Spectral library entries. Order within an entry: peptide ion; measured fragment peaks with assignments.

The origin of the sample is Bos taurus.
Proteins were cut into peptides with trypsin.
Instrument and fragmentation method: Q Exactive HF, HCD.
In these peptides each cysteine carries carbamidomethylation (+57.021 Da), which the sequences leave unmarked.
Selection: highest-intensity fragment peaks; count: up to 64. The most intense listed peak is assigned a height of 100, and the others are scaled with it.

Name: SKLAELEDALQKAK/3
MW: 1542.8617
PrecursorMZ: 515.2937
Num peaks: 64
110.071 3
120.081 6
129.102 15 y1-H2O
136.076 5
147.113 5 y1
155.081 2
157.133 3
159.092 3
173.091 4
173.129 100
175.119 10
183.113 2
185.129 5
185.165 5
197.129 2
200.140 2 y2-H2O
201.088 5
201.124 32 y2-NH3
204.136 2
215.139 7
216.135 6 b2
217.084 2
218.152 3 y2
227.491 3
240.136 2
242.152 2
243.136 4
270.146 6
272.173 4
288.156 5
288.203 4
311.206 2 b3-H2O
314.170 4
329.155 4
329.216 2 b3
345.215 4
346.245 2 y3
355.233 2
383.227 3 b4-NH3
402.246 19
457.282 2 y4-NH3
474.300 4 y4
487.243 3
505.757 2
506.259 4
517.272 17
529.300 3 b5
587.377 4 y5
595.314 2
608.333 2 y11++
630.356 27
642.378 3 b6
658.423 3 y6
743.442 12
773.454 6 y7
782.419 2
819.446 4
829.482 2
830.472 96
886.454 2 b8
902.486 4 y8
917.502 2
1006.549 4
1015.576 2 y9
P(correct): 99%

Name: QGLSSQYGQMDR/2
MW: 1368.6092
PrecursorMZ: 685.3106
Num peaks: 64
110.071 7
129.103 10
136.075 10 imm Y
147.113 17
158.093 10 a2
168.077 23 b2-H2O
173.128 12 internal LS-CO
175.119 56 y1
183.149 59
186.087 35 b2
189.087 13
201.124 8 internal LS
211.144 18
216.097 8 internal SQ
217.082 20
244.092 10
254.149 13
258.143 8 internal GLS
271.178 7 a3
281.162 8 b3-H2O
282.144 21 b3-NH3
290.147 10 y2
299.171 25 b3
314.134 20
315.131 11
327.165 10
341.176 7
351.166 8
369.177 18 b4-NH3
398.202 10
400.255 14
404.216 8
420.186 8
421.185 13 y3
427.175 10
430.090 8
458.297 8
472.221 28
515.284 14
549.243 10 y4
567.292 7
606.265 64 y5
614.302 7
667.306 8
667.793 9
675.804 17
676.305 62 parent-H2O++
696.311 7
697.321 9
717.337 15
769.327 71 y6
880.359 16 y7-NH3
897.386 32 y7
910.431 7
925.426 16
926.434 19
943.434 100
984.414 53 y8
1054.429 8 y9-NH3
1071.448 83 y9
1125.537 8
1153.568 8
1184.534 22 y10
1241.561 19 y11
P(correct): 99%